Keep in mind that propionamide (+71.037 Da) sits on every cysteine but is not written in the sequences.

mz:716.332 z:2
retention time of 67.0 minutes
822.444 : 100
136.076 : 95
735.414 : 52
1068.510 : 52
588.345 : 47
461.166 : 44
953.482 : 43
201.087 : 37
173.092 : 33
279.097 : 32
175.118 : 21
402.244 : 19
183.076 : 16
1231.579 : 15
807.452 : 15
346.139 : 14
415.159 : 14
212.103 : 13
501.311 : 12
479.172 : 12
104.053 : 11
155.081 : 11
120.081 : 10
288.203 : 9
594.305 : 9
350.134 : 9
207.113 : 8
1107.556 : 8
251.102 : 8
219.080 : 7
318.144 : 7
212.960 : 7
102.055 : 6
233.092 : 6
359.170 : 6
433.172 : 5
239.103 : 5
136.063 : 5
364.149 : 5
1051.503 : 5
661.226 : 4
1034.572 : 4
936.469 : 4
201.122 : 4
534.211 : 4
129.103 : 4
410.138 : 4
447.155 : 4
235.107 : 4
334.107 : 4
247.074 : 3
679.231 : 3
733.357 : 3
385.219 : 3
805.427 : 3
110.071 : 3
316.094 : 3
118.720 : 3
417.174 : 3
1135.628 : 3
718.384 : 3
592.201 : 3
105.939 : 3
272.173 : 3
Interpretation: EAYDMSFSVNLR (firm)
Formula: C62H94N16O21S | Calculated monoisotopic mass: 1430.6500 Da | Backbone bonds with an ion: 10 of 11 | Observed mass: 1430.649 Da | Order taken from the database: E1-A2
Fragment matches: a1 at 102.055, M immonium at 104.053, F immonium at 120.081, Y immonium at 136.076, a2 at 173.092, y1 at 175.118, b2-H2O at 183.076, b2 at 201.087, AY-CO internal at 207.113, MS internal at 219.080, AY internal at 235.107, DM internal at 247.074, YD-CO internal at 251.102, YD internal at 279.097, y2 at 288.203, DMS-H2O internal at 316.094, DMS internal at 334.107, b3-H2O at 346.139, AYD internal at 350.134, b3 at 364.149, y3-NH3 at 385.219, y3 at 402.244, YDM internal at 410.138, b4-H2O at 461.166, b4 at 479.172, y4 at 501.311, y5 at 588.345, b5-H2O at 592.201, b6-H2O at 679.231, y6-NH3 at 718.384, y6 at 735.414, y7 at 822.444, y8 at 953.482, y9 at 1068.510, y10 at 1231.579

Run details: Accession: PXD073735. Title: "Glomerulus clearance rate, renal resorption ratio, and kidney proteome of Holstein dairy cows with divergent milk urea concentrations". The sample was taken from Bos taurus. The enzyme used for digestion was trypsin. Spectrometer: Q Exactive HF.